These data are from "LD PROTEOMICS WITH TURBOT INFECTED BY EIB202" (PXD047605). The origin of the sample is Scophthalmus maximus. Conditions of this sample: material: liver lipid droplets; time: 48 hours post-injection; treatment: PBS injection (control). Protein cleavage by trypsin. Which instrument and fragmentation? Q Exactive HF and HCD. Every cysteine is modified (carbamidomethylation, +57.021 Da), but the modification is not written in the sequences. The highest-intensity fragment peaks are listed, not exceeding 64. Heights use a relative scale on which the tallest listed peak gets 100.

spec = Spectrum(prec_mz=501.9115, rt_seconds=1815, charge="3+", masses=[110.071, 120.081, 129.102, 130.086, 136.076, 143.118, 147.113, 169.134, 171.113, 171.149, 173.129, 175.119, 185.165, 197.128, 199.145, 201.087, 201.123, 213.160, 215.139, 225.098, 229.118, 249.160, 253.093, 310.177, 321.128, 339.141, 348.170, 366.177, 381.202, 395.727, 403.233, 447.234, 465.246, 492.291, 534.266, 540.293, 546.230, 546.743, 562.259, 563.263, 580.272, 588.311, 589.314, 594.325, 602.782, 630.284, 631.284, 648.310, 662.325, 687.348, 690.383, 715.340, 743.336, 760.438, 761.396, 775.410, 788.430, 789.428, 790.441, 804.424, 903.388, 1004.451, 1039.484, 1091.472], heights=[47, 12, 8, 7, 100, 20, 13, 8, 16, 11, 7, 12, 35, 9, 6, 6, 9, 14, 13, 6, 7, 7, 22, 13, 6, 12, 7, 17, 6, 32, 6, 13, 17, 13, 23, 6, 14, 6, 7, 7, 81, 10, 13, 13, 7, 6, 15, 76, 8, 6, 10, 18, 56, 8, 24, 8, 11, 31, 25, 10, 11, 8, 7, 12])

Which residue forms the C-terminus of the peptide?
K, lysine.

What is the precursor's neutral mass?
1502.713 Da, calculated as (m/z − 1.00728) × 3.

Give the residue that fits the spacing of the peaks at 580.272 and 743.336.
For a gap of 163.064, the match is tyrosine (Y), with residue mass 163.063.

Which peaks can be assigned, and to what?
147.113 → y1
310.177 → y2
447.234 → y3
534.266 → y4
648.310 → y5
761.396 → y6
381.202 → y6²⁺
1039.484 → y8
253.093 → b2
366.177 → b3
465.246 → b4
580.272 → b5
743.336 → b6
129.102 → y1-H2O
130.086 → y1-NH3
631.284 → y5-NH3
348.170 → b3-H2O
562.259 → b5-H2O
225.098 → a2
715.340 → a6
185.165 → int. LV-CO
201.123 → int. DL-CO
213.160 → int. LV
229.118 → int. DL
321.128 → int. NSH-H2O
339.141 → int. NSH
110.071 → immonium H
136.076 → immonium Y

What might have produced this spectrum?
HDLVDYINSHYK, probability 99%

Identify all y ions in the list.
y1, y2, y3, y4, y5, y6 and y8.

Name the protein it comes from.
Mitochondrial-processing peptidase subunit beta (F2P81_013012, A0A6A4SW26), residues 212 to 223 (not unique: other genes encoding it, 2).

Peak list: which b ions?
b2, b3, b4, b5 and b6.